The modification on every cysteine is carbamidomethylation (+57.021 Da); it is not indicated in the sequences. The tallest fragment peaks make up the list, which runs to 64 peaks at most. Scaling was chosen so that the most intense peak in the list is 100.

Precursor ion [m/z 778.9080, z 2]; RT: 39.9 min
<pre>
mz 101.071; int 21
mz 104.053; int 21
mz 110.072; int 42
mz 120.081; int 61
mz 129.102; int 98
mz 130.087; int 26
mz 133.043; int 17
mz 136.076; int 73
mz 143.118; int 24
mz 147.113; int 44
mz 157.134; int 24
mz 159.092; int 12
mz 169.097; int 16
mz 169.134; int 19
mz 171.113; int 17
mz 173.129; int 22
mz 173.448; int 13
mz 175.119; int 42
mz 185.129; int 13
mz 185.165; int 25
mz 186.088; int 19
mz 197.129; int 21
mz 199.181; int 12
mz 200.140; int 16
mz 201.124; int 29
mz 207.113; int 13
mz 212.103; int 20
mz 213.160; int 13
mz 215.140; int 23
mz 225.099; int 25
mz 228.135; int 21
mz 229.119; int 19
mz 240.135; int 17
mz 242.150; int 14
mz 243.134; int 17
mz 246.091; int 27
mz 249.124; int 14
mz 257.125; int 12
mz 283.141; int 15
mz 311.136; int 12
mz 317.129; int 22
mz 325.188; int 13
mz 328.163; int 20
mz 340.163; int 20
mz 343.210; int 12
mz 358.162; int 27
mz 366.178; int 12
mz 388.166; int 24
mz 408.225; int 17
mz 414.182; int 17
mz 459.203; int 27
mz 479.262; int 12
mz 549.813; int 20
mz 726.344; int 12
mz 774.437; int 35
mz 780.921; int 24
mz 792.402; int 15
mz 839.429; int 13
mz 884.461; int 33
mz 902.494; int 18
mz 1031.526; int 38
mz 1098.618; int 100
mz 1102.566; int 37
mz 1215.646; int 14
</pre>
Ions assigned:
m/z 101.071: Q immonium
m/z 104.053: M immonium
m/z 129.102: y1-H2O
m/z 130.087: y1-NH3
m/z 147.113: y1
m/z 283.141: int NAP
m/z 317.129: int AMN
m/z 325.188: int PVQ
m/z 388.166: b4
m/z 414.182: int MNAP
m/z 459.203: b5
m/z 549.813: y11^2
m/z 774.437: y8
m/z 902.494: y9
m/z 1098.618: y11
Candidate sequences:
1. AAMNAPVQGSAADLIK | 90%
Calculated mass: 1555.8028 Da; Matched intensity: 32%; Bonds covered: 5 of 15; Residues the ladder does not order: A1-N4, P6-V7, G9-I15
Another precursor seems to contribute: GPNALAFGADQVAPAR [z=2] - y1 175.119, b4 340.163, y3 343.210, y9 884.461, y10 1031.526, y11 1102.566, y12 1215.646

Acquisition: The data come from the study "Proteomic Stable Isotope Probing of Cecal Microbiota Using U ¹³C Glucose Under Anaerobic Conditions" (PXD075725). Proteins were cut into peptides with trypsin. Acquired on Orbitrap Fusion Lumos with HCD.